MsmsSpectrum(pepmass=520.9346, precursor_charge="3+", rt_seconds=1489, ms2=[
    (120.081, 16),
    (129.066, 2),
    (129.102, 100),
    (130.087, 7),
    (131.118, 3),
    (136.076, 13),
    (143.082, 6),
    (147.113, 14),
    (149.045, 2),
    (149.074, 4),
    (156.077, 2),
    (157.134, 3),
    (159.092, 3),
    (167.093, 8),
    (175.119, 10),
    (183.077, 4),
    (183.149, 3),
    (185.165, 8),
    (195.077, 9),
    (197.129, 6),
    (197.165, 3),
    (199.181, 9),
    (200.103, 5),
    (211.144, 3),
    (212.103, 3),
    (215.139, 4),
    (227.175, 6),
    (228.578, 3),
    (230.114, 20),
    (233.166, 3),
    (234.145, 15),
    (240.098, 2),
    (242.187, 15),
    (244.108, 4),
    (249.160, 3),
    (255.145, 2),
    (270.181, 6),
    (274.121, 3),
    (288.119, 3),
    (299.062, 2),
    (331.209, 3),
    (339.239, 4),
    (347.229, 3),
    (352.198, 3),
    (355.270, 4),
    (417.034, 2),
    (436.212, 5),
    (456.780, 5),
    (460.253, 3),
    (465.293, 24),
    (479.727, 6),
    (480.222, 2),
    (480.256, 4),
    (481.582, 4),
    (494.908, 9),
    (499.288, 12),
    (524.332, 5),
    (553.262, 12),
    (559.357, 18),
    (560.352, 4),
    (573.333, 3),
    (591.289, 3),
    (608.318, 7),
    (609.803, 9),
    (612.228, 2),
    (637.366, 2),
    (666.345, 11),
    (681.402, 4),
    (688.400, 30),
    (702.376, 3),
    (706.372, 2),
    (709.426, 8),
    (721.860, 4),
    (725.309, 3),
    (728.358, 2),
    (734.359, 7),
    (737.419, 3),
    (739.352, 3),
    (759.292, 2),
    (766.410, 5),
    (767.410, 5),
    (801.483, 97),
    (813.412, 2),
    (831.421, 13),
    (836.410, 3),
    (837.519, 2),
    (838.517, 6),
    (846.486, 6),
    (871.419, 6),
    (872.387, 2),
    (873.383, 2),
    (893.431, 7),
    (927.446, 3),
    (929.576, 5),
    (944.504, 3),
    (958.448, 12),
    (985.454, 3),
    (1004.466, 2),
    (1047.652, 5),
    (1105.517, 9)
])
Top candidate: TQLLFSHEEELSK
Assignment confidence: secure, 99%
PTMs: none
Precursor mass error: -0.7 ppm
Explained intensity: 33%
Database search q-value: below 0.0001
Species: Homo sapiens
Observed mass: 1559.782 Da
Order not shown by the fragments: T1-Q2
Peaks accounted for:
147.113: y1+
234.145: y2+
347.229: y3+
734.359: y6+
871.419: y7+
436.212: y7++
958.448: y8+
479.727: y8++
1105.517: y9+
553.262: y9++
609.803: y10++
666.345: y11++
230.114: b2+
129.102: y1-H2O+
130.087: y1-NH3+
721.860: y12-NH3++
212.103: b2-H2O+
120.081: imm. F
Likely also present: IKLEGIITR (2+), giving y1+ 175.119, b2+ 242.187, b3+ 355.270, y5+ 559.357, y6+ 688.400, y7+ 801.483, y8+ 929.576

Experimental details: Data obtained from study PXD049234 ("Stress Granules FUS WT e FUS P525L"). Species: Homo sapiens. Proteins were cut into peptides with trypsin. Note that the data were acquired on Orbitrap Exploris 480 with HCD fragmentation.